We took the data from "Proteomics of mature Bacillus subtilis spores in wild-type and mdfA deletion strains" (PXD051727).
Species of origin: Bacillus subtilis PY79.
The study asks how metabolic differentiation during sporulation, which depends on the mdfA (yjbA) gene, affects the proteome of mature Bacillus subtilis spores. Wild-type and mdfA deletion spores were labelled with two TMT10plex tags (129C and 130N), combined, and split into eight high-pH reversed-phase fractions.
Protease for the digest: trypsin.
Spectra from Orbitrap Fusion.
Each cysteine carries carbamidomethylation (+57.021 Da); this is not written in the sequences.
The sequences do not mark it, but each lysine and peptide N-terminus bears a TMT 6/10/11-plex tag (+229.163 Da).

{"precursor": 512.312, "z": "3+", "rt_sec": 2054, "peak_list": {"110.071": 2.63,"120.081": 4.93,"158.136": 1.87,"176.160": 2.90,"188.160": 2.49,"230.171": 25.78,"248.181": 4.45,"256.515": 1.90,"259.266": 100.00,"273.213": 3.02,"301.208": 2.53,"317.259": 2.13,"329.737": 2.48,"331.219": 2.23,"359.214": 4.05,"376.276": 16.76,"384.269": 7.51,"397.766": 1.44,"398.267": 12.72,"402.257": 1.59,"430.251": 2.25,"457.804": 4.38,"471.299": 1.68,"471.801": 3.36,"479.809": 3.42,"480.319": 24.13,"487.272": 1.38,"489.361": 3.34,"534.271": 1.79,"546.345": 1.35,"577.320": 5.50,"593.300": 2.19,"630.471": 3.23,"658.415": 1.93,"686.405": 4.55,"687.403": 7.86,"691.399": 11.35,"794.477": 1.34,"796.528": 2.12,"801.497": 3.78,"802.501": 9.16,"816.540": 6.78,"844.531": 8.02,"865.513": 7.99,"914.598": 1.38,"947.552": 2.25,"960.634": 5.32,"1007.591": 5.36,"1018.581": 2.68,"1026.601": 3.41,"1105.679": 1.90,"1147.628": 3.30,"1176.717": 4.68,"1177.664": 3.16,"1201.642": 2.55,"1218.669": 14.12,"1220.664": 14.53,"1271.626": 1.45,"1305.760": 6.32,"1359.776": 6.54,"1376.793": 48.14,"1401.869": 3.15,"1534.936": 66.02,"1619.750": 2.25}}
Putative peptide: EAGKPW[Dioxidation]K
Posterior probability: 40%
Annotation: y1 (376.276), y3 (691.399), y5 (1105.679), y6 (1176.717), b1 (359.214), b2 (430.251), b3 (487.272), b4 (844.531), b5++ (471.299), y2-NH3 (577.320), a1 (331.219), a2 (402.257), a4 (816.540), tag ion (230.171)